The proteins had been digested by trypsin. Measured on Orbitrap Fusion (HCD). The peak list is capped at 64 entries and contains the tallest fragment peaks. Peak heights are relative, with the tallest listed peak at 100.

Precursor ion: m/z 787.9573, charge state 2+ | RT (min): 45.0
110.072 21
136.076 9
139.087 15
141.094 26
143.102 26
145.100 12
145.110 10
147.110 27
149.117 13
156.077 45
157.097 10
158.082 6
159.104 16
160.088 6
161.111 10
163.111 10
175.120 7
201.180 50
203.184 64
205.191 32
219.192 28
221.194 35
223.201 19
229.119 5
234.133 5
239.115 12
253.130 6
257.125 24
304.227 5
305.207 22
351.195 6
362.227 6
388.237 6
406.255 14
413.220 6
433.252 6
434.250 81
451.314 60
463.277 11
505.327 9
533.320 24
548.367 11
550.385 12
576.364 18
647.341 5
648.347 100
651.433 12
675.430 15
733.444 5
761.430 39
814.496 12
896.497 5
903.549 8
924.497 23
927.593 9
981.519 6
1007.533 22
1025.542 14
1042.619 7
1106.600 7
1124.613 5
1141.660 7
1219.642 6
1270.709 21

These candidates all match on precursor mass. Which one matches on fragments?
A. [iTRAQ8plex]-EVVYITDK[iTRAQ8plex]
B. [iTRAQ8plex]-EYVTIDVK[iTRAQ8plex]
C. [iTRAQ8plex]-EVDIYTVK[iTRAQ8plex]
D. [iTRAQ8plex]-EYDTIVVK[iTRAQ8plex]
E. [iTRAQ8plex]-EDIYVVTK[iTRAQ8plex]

C, which is [iTRAQ8plex]-EVDIYTVK[iTRAQ8plex]. b and y ions with a match: 6 for A, 6 for B, 14 for C, 6 for D and 6 for E.

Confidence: high, 99%
Interpreted peaks: b3 (648.347), b1 (434.250), y1 (451.314), b4 (761.430), b2 (533.320), b5 (924.497), b6-H2O (1007.533), b6 (1025.542), a1 (406.255), y4 (814.496), y3 (651.433), y2 (550.385), imm(Y) (136.076), a2 (505.327), y5 (927.593), y7 (1141.660), y6 (1042.619), b7-H2O (1106.600), b7 (1124.613), a5 (896.497)